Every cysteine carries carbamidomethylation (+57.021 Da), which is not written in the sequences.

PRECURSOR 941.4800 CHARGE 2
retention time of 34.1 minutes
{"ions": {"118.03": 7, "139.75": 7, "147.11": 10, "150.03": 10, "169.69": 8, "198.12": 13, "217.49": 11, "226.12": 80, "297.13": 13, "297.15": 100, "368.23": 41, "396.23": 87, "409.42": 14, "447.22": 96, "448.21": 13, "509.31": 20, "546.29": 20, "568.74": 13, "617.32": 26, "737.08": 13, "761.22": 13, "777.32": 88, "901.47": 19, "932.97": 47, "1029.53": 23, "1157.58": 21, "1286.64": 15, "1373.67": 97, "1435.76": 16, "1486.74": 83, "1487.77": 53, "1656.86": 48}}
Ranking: {"PQAVLSEQQNGLAVGGGEK": 0.90}
Modifications: none
Formula: C79H132N24O29
Intensity explained: 77%
Protein match: Solute carrier family 38 member 10 (SLC38A10, Q9HBR0)
Residues: 607-625
Neutral mass: 1880.945 Da
Residues whose order the peaks leave open: P1-Q2, N10-L12, G15-E18
Ions assigned: {"147.11": "y1", "447.22": "y5", "546.29": "y6", "617.32": "y7", "901.47": "y10", "1029.53": "y11", "1157.58": "y12", "1286.64": "y13", "1373.67": "y14", "1486.74": "y15", "1656.86": "y17", "226.12": "b2", "297.15": "b3", "396.23": "b4", "509.31": "b5", "1435.76": "b14", "198.12": "a2", "368.23": "a4", "932.97": "precursor-NH3 2+"}

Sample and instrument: The biological material was derived from Homo sapiens. Cleaved with trypsin. Fragmented using HCD.